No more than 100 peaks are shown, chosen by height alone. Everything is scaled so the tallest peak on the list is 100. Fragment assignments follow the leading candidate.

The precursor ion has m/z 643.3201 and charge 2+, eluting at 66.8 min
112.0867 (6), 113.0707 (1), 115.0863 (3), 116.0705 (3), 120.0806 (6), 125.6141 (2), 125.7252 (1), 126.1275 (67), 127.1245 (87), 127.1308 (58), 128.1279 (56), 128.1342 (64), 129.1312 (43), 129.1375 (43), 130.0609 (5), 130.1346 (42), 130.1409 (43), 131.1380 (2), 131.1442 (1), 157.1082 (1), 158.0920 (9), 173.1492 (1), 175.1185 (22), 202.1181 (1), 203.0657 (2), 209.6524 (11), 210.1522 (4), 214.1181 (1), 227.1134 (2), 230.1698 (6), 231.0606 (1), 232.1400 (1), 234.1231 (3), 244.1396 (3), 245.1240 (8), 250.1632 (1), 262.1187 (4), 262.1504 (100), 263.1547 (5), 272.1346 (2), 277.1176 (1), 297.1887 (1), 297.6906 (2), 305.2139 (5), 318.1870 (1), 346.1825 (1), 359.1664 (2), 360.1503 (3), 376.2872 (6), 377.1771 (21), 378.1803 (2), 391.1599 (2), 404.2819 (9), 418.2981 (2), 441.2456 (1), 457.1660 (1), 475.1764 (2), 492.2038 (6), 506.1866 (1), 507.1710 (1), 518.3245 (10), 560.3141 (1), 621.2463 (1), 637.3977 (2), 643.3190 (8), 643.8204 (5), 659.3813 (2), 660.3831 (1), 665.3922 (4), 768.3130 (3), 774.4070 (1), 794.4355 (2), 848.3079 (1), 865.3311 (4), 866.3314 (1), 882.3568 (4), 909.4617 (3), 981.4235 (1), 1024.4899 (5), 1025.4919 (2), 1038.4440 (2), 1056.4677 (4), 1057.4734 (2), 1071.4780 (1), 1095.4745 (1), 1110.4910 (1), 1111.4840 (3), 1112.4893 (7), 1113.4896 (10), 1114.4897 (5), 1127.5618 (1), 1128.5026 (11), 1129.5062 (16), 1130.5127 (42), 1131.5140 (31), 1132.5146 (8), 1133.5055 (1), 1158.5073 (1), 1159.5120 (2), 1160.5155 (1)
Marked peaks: 175.1185 = y1, 262.1504 = y2, 377.1771 = y3, 492.2038 = y4, 621.2463 = y5, 768.3130 = y6, 882.3568 = y7, 404.2819 = b1, 518.3245 = b2, 665.3922 = b3, 794.4355 = b4, 909.4617 = b5, 1024.4899 = b6, 157.1082 = y1-H2O, 158.0920 = y1-NH3, 244.1396 = y2-H2O, 245.1240 = y2-NH3, 359.1664 = y3-H2O, 360.1503 = y3-NH3, 475.1764 = y4-NH3, 865.3311 = y7-NH3, 376.2872 = a1, 637.3977 = a3, 643.3190 = precursor^2+, 203.0657 = internal DS, 231.0606 = internal DD, 234.1231 = internal NF-CO, 262.1187 = internal NF, 277.1176 = internal FE, 391.1599 = internal NFE, 506.1866 = internal NFED, 507.1710 = internal FEDD, 112.0867 = imm. R-NH3, 120.0806 = imm. F, 305.2139 = whole tag, 126.1275 = tag reporter, 127.1245 = tag reporter, 127.1308 = tag reporter, 128.1279 = tag reporter, 128.1342 = tag reporter, 129.1312 = tag reporter, 129.1375 = tag reporter, 130.1346 = tag reporter, 130.1409 = tag reporter, 131.1380 = tag reporter, 131.1442 = tag reporter, 263.1547 = y2 iso1, 378.1803 = y3 iso1, 643.8204 = precursor^2+ iso1, 866.3314 = y7-NH3 iso1, 1025.4919 = b6 iso1
Matches:
1) [TMTpro]-VNFEDDSR | near certain
PTMs: a TMTpro tag on the N-terminus; Formula: C48[13C]7H85N13[15N]2O20; Explained intensity: 78%; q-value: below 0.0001; From protein: Protein transport protein Sec31A (SEC31A, O94979); Protein positions: 479-486; Species: Homo sapiens; Neutral mass: 1284.626 Da; Stretches of unproven order: none

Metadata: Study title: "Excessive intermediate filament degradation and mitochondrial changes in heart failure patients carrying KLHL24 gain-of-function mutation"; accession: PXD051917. Sample source (organism): Homo sapiens. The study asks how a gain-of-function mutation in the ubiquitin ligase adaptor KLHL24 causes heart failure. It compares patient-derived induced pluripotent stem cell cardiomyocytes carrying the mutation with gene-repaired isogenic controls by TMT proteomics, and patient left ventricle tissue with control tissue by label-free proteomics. Digestion enzyme: trypsin. Fragmentation by HCD; spectra measured on Orbitrap Exploris 480.